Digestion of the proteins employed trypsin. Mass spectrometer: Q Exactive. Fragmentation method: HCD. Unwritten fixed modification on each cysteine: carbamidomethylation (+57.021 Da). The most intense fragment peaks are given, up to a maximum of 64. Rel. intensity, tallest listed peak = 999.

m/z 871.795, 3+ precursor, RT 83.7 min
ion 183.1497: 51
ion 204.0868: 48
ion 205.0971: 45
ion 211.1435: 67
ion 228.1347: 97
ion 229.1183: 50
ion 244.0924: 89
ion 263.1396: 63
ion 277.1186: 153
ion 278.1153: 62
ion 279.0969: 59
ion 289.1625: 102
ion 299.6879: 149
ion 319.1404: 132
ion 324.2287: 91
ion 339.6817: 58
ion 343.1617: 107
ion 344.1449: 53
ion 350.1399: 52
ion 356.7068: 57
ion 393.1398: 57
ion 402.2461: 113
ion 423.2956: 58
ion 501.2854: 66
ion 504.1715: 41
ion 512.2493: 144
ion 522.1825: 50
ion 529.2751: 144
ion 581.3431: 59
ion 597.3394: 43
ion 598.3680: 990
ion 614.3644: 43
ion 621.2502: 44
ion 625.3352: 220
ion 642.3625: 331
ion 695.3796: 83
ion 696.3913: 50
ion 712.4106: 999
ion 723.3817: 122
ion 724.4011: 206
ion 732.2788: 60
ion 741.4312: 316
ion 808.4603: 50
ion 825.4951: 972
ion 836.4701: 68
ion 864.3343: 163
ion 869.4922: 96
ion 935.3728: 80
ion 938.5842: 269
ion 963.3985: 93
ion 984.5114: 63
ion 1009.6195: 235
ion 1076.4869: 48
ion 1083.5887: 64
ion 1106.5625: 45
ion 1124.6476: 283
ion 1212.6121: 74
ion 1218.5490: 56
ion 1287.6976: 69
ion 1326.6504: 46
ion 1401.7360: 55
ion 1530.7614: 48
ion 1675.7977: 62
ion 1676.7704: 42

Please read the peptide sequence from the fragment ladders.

Precursor m/z = 871.795, charge = 3+, neutral mass = 2612.363 Da.

From a start of water plus a proton (19.018), the y ions read from the C-terminal end:
y2 289.1625: +270.1447 = a gap that may be N + R (this step gives no order)
y3 402.2461: +113.0836 = L/I
y5 598.3680: +196.1219 = a gap that may be P + V (this step gives no order)
y6 712.4106: +114.0426 = N
y7 825.4951: +113.0845 = L/I
y8 938.5842: +113.0891 = L/I
y9 1009.6195: +71.0353 = A
y10 1124.6476: +115.0281 = D
y11 1287.6976: +163.0500 = Y
y12 1401.7360: +114.0384 = N
y13 1530.7614: +129.0254 = E
Interval from the last y ion to the full peptide (MH+): 1082.61 = a stretch that the mass alone does not identify

b series from the N-terminal end, starting value H+ (1.007):
b2 205.0971: +204.0898 = a gap that may be F + G (this step gives no order)
b3 319.1404: +114.0433 = N
b5 529.2751: +210.1347 = a gap that may be L/I + P (this step gives no order)
b6 642.3625: +113.0874 = L/I
b7 741.4312: +99.0687 = V
b8 869.4922: +128.0610 = Q
b9 984.5114: +115.0192 = D
b10 1083.5887: +99.0773 = V
b11 1212.6121: +129.0234 = E
b12 1326.6504: +114.0383 = N
b(n) 1675.7977: +349.1473 = a gap that may be W + Y (this step gives no order)

Reading, N- to C-terminus: [204.0898 Da]N[210.1347 Da]LVQDVENYDALLN[196.1219 Da]L[270.1447 Da] (unresolved stretches are given as masses). Leu and Ile weigh the same, so both are written L.

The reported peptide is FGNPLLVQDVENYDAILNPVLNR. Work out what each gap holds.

204.0898: FG, 204.090 by calculation
210.1347: PL, 210.137 by calculation
196.1219: PV, 196.121 by calculation
270.1447: NR, 270.144 by calculation
Its calculated mass is 2612.360 Da, and the precursor gives 2612.363.

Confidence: very high
Assigned peaks: internal-PL-CO 183.1497; b2 205.0971; internal-PL 211.1435; internal-VQ 228.1347; internal-VE 229.1183; internal-QD 244.0924; internal-NY 278.1153; internal-YD 279.0969; y2 289.1625; y5^2 299.6879; b3 319.1404; internal-PLL 324.2287; internal-VQD 343.1617; internal-DVE 344.1449; y6^2 356.7068; internal-NYD 393.1398; y3 402.2461; internal-PLLV 423.2956; a5 501.2854; b5-NH3 512.2493; internal-ENYD 522.1825; b5 529.2751; y5-NH3 581.3431; y5 598.3680; a6 614.3644; b6-NH3 625.3352; b6 642.3625; y6-NH3 695.3796; y6 712.4106; b7-NH3 724.4011; b7 741.4312; y7-NH3 808.4603; y7 825.4951; b8 869.4922; y8 938.5842; b9 984.5114; y9 1009.6195; b10 1083.5887; y10 1124.6476; b11 1212.6121; y11 1287.6976; b12 1326.6504; y12 1401.7360; y13 1530.7614; b15 1675.7977